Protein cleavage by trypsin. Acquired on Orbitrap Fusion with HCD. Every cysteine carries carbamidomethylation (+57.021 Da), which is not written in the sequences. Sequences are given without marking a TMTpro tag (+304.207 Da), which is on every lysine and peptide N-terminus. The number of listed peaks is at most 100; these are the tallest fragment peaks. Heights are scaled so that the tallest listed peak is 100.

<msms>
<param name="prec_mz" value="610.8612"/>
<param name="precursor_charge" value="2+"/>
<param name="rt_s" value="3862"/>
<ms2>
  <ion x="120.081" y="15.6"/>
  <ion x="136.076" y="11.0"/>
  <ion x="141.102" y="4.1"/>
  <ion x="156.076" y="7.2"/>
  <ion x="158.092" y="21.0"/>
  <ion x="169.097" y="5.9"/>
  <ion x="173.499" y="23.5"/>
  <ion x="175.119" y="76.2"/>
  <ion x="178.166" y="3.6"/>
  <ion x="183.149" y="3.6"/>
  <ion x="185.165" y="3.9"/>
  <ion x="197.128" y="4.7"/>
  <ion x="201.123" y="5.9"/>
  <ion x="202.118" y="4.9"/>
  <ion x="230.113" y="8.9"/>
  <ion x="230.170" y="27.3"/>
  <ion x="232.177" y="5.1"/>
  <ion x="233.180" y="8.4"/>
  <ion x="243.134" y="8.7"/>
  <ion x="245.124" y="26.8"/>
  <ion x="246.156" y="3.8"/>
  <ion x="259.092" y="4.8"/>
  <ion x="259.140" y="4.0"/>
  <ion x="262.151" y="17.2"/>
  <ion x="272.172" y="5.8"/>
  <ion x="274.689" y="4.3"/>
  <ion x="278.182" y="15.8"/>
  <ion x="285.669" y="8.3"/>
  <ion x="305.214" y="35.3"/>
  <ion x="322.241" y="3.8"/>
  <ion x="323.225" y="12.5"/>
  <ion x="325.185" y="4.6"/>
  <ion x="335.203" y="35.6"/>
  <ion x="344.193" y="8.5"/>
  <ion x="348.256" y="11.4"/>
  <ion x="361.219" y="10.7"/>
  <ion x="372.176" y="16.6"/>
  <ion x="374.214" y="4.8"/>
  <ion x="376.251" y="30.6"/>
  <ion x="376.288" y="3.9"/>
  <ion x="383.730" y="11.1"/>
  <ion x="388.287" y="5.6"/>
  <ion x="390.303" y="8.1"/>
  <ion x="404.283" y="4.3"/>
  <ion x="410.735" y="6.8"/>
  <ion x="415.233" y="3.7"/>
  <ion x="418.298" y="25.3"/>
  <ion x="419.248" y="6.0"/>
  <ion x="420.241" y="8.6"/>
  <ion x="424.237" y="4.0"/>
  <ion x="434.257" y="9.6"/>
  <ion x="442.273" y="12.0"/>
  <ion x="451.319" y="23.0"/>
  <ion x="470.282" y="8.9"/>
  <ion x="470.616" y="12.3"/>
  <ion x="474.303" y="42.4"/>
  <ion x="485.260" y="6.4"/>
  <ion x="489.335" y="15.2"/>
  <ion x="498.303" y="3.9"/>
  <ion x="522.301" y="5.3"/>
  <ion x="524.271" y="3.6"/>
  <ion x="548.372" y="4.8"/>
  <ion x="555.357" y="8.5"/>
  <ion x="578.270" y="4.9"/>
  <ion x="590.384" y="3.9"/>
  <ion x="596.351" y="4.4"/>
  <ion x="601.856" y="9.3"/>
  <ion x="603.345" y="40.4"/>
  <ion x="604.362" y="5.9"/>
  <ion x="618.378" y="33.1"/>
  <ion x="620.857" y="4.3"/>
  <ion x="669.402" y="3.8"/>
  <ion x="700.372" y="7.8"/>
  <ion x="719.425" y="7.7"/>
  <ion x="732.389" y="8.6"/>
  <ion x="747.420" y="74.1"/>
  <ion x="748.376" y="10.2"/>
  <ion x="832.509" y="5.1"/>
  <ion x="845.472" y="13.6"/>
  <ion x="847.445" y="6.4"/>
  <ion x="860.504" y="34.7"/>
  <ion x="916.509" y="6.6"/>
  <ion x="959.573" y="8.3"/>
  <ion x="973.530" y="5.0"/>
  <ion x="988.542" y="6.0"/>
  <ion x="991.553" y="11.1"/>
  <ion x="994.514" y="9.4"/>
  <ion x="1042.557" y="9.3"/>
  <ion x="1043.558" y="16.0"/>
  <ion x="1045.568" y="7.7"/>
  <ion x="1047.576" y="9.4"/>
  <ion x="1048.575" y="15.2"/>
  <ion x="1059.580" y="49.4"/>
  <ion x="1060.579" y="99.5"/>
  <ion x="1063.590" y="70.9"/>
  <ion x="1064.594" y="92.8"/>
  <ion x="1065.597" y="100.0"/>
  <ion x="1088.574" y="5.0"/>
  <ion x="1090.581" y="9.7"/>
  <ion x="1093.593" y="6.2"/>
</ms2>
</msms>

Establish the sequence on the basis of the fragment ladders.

The precursor m/z of 610.8612 at charge 2+ translates to a neutral mass of 1219.708 Da.

y-ion ladder, read starting at the C-terminus, from H2O plus a proton (19.018):
y1 175.119: +156.101 = R
y2 262.151: +87.032 = S
y3 361.219: +99.068 = V
y4 474.303: +113.084 = L/I
y5 603.345: +129.042 = E
y6 732.389: +129.044 = E
y7 845.472: +113.083 = L/I
Remainder from the last y ion to MH+: 375.24 = A with the terminal +304.21

Starting from a proton (1.007), the b series reads from the N-terminus:
b1 376.251: +375.244 = A with the terminal +304.21
b2 489.335: +113.084 = L/I
b3 618.378: +129.043 = E
b4 747.420: +129.042 = E
b5 860.504: +113.084 = L/I
b6 959.573: +99.069 = V
From: last b ion; to: whole peptide (MH+ - H2O); difference: 243.13 = a gap, perhaps R + S

The peptide ALEELVSR is the match, with a theoretical mass of 1219.710 Da. The masses do not tell L from I, so that choice is not read from the ladders.

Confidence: 0.99
Fragment annotation: y1 175.119, b4 747.420, y4 474.303, y5 603.345, cleaved tag 305.214, b5 860.504, b3 618.378, b1 376.251, y2-NH3 245.124, y1-NH3 158.092, y2 262.151, internal-LEE 372.176, b2 489.335, y7 845.472, a1 348.256, y3 361.219, p-H2O++ 601.856, y6 732.389, y3-NH3 344.193, b6 959.573, a4 719.425, internal-LEEL 485.260, a5 832.509, a3 590.384